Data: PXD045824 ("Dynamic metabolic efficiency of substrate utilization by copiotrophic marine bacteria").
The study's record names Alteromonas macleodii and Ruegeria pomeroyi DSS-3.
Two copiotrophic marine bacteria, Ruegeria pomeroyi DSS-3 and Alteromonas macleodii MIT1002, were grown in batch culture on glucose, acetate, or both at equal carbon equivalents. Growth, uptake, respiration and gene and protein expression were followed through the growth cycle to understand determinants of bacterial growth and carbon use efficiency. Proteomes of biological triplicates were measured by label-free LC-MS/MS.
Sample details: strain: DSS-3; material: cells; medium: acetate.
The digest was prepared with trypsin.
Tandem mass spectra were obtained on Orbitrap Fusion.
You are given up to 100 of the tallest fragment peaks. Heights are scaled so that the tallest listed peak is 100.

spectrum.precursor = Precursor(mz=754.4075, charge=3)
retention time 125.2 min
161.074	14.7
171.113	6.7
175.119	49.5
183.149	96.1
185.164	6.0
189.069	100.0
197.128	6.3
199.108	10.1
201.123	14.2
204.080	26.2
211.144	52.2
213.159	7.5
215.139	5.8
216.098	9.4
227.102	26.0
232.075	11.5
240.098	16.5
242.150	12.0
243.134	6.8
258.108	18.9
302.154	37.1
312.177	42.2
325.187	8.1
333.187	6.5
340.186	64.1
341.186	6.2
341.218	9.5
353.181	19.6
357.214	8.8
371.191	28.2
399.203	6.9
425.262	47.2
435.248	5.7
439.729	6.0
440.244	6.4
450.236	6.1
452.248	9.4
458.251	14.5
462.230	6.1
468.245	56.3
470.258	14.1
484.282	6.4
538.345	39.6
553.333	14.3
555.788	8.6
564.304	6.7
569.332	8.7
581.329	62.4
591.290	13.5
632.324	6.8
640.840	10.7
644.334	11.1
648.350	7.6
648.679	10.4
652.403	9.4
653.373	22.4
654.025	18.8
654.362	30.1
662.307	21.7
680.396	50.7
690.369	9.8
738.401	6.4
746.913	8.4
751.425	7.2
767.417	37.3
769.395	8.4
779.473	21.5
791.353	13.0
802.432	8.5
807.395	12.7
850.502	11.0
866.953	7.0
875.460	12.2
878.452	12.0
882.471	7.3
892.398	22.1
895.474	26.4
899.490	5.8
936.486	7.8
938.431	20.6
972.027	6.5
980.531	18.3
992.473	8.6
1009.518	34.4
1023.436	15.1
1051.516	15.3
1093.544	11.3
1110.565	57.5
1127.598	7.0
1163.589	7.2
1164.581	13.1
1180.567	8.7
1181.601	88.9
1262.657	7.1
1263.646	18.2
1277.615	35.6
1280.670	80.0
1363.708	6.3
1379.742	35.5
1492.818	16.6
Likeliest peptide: MGLPIEQLVVATNQNDILHR
Match confidence: confident
Alternatives: -
Mods: none | Molecular formula: C98H165N29O30S | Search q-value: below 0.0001 | Protein match: Threonine synthase (thrC, Q5LNY2) | Organism: Ruegeria pomeroyi | Neutral mass: 2260.201 Da | Order taken from the database: M1-G2, E6-Q7
Interpreted peaks:
y1	175.119
y2	312.177
y3	425.262
y4	538.345
y5	653.373
y6	767.417
y7	895.474
y8	1009.518
y9	1110.565
y9++	555.788
y10	1181.601
y11	1280.670
y11++	640.840
y12	1379.742
y12++	690.369
y13	1492.818
y13++	746.913
y15++	875.460
y17++	980.531
y17+++	654.025
b2	189.069
b3	302.154
b4	399.203
b7	769.395
b8	882.471
y7-NH3	878.452
y7-NH3++	439.729
y9-NH3	1093.544
y10-H2O	1163.589
y10-NH3	1164.581
y11-H2O	1262.657
y11-NH3	1263.646
y11-NH3++	632.324
y13-NH3++	738.401
y14-NH3++	802.432
y15-NH3++	866.953
y17-NH3++	972.027
a2	161.074
GL internal	171.113
LP-CO internal	183.149
LV-CO internal	185.164
LP internal	211.144
LV internal	213.159
IE-CO internal	215.139
TN internal	216.098
EQ-H2O internal	240.098
QL internal	242.150
IE internal	243.134
EQ internal	258.108
PIE internal	340.186
QLV internal	341.218
IEQ-H2O internal	353.181
IEQ internal	371.191
PIEQ internal	468.245
EQLV internal	470.258
PIEQL internal	581.329
PIEQLV internal	680.396
y17+++ iso1	654.362
Probably mixed in: LASQLTGLDIDIMTEAEESAR/3 at m/z 755.04, with y3 333.187, y4 462.230, y6 662.307, y7 791.353, y8 892.398, y9 1023.436, b11 1127.598